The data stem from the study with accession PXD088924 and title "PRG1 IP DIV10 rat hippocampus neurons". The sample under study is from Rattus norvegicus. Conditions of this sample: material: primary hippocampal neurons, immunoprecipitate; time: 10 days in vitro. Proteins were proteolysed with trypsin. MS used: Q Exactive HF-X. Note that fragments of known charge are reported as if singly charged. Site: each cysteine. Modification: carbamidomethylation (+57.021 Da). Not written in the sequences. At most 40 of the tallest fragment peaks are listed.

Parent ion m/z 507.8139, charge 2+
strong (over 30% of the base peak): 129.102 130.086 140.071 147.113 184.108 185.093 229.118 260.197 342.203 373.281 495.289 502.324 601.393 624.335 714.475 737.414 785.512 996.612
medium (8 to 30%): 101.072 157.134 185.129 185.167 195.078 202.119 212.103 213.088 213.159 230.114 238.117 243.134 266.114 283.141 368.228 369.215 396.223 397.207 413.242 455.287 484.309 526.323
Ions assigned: 147.11 is y1; 260.20 is y2; 373.28 is y3; 502.32 is y4; 601.39 is y5; 714.48 is y6; 785.51 is y7; 230.11 is b2; 129.10 is y1-H2O; 130.09 is y1-NH3; 484.31 is y4-H2O; 212.10 is b2-H2O; 213.09 is b2-NH3; 283.14 is b3-H2O; 396.22 is b4-H2O; 397.21 is b4-NH3; 495.29 is b5-H2O; 624.34 is b6-H2O; 737.41 is b7-H2O; 101.07 is a1; 202.12 is a2; 157.13 is int(AL-CO); 185.13 is int(AL); 185.17 is int(LV-CO); 213.16 is int(LV); 229.12 is int(VE); 243.13 is int(EL); 342.20 is int(LVE); 413.24 is int(ALVE); 455.29 is int(LVEL)
Candidate sequences:
1. QTALVELLK [0.99]
PTMs: none | Molecular formula: C46H83N11O14 | Calculated mass: 1013.6121 Da | Mass error: +1.1 ppm | Bond coverage: 7 of 8 | Precursor neutral mass: 1013.613 Da | Order taken from the database: Q1-T2